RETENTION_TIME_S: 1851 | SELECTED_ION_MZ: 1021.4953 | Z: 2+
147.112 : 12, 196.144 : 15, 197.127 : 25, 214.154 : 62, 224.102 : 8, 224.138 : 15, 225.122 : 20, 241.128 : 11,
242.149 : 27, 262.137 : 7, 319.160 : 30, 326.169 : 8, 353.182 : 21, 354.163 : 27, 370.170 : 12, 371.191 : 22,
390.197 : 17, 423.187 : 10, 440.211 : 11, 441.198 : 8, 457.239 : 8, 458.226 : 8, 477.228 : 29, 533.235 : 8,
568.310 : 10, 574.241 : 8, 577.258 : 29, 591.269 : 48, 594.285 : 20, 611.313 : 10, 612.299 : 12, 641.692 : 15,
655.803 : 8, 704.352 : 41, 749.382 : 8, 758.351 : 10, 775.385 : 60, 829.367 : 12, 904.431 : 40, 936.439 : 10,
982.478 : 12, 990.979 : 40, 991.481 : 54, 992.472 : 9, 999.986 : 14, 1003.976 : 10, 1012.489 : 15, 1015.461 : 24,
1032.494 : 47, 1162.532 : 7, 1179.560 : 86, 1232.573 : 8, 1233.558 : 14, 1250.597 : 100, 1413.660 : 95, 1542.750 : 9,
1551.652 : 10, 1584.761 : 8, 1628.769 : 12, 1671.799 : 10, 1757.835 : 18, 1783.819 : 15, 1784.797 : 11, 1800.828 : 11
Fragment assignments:
147.11 y1
197.13 a2
225.12 b2
262.14 y2
319.16 y3
326.17 a3
354.16 b3
390.20 y4
477.23 y5
574.24 y6-NH3
591.27 y6
611.31 b5-H2O
612.30 b5-NH3
704.35 y7
775.39 y8
904.43 y9
992.47 b8-H2O
1012.49 parent-H2O^2
1015.46 y10-NH3
1032.49 y10
1162.53 y11-NH3
1179.56 y11
1232.57 y12-H2O
1233.56 y12-NH3
1250.60 y12
1413.66 y13
1671.80 y15-NH3
1800.83 y16-NH3
Putative peptide: [Gln->pyro-Glu]-QIEFKYAFQEALNSAGDK
Estimated confidence: 99%
Mods: cyclisation to pyroglutamate on the N-terminus | Elemental formula: C93H136N22O30 | Calculated monoisotopic mass: 2040.9793 Da | Bond coverage: 15 of 17 | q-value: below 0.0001 | Source protein: Thioredoxin (TXN, P99505) | Species: Canis lupus | Residues whose order the peaks leave open: Q1-I2, F4-K5

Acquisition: Source species: Canis lupus lupus. The digesting enzyme was trypsin. The instrument in this experiment was Q Exactive.